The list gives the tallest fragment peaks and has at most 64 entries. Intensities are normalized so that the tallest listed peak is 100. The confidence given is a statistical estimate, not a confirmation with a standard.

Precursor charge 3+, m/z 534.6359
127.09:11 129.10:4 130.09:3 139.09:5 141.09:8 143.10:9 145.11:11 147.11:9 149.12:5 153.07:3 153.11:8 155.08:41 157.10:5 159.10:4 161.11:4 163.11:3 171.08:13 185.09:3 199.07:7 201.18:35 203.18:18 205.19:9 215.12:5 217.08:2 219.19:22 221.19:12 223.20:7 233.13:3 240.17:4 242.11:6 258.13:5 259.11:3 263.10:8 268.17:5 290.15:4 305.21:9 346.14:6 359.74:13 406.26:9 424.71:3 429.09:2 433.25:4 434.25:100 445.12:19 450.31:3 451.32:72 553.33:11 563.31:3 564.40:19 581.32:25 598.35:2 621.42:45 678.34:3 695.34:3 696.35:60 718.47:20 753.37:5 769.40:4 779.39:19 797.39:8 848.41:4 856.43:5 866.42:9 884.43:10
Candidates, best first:
* [iTRAQ8plex]-EFDTSPGLK[iTRAQ8plex] (99%)
Modifications: an iTRAQ 8-plex tag on the N-terminus and an iTRAQ 8-plex tag on K9
Molecular formula: C58[13C]14H116N16[15N]2O22
Theoretical neutral mass: 1600.8922 Da
Mass error: -3.9 ppm
Cleavages seen: 8 of 8
Order not fixed by the main ion series: none
Labelled peaks: 434.25 (b1+) | 451.32 (y1+) | 696.35 (b3+) | 621.42 (y3+) | 155.08 (internal PG) | 581.32 (b2+) | 718.47 (y4+) | 564.40 (y2+) | 779.39 (b4-H2O+) | 359.74 (y4++) | 553.33 (a2+) | 127.09 (internal PG-CO) | 884.43 (b5+) | 866.42 (b5-H2O+) | 305.21 (intact tag) | 406.26 (a1+) | 263.10 (internal FD) | 797.39 (b4+) | 199.07 (internal DT-H2O) | 242.11 (internal SPG) | 157.10 (internal SP-CO) | 856.43 (a5+) | 268.17 (internal PGL) | 769.40 (a4+) | 678.34 (b3-H2O+) | 563.31 (b2-H2O+) | 185.09 (internal SP) | 217.08 (internal DT)

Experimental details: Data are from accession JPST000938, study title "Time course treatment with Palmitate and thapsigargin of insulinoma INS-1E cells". Sample source (organism): Rattus rattus. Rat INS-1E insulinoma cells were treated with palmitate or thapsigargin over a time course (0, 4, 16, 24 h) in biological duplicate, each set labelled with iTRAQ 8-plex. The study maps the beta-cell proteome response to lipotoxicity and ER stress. The sample: material: INS-1E insulinoma cells; strain: INS-1E. Proteolysis: trypsin. The instrument in this experiment was LTQ Orbitrap Velos; ions were fragmented by HCD.